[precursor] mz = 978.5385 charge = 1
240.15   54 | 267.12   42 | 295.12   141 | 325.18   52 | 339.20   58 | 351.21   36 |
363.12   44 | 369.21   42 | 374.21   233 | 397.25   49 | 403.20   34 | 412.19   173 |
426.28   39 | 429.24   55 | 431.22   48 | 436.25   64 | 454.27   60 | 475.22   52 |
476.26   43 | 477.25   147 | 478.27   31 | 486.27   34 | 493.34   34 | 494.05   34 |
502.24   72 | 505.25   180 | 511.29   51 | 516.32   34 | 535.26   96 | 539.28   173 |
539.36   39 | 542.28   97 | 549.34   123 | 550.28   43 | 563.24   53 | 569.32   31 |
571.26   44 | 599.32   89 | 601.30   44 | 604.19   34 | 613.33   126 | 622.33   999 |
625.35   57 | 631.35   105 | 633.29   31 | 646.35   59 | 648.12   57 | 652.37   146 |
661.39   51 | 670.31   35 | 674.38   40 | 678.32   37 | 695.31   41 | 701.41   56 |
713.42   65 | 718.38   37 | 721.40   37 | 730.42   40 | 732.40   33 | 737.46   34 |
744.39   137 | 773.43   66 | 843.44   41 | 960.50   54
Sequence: GLSVPIYMV
How sure: secure
PTMs: none; Elemental formula: C46H75N9O12S; Theoretical neutral mass: 977.5256 Da; Precursor mass error: +5.8 ppm; Share of listed intensity explained: 40%; Taxon: Homo sapiens
Peak labels: y(5) (622.33) | internal-PIY (374.21) | internal-PIYM (505.25) | y(3) (412.19) | b(6)-H2O (549.34) | b(5)-H2O (436.25) | b(5) (454.27) | b(4)-H2O (339.20) | internal-LSVP (397.25) | b(8)-H2O (843.44) | b(7) (730.42) | y(6) (721.40)

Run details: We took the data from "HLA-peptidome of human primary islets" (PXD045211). Sample: Homo sapiens. The sample: material: pancreatic islets; clinical group: non-diabetic donor; treatment: none (untreated); extract: HLA class I-bound peptides (W6/32 immunoprecipitation). Protease digestion: not performed. MS instrument: timsTOF SCP.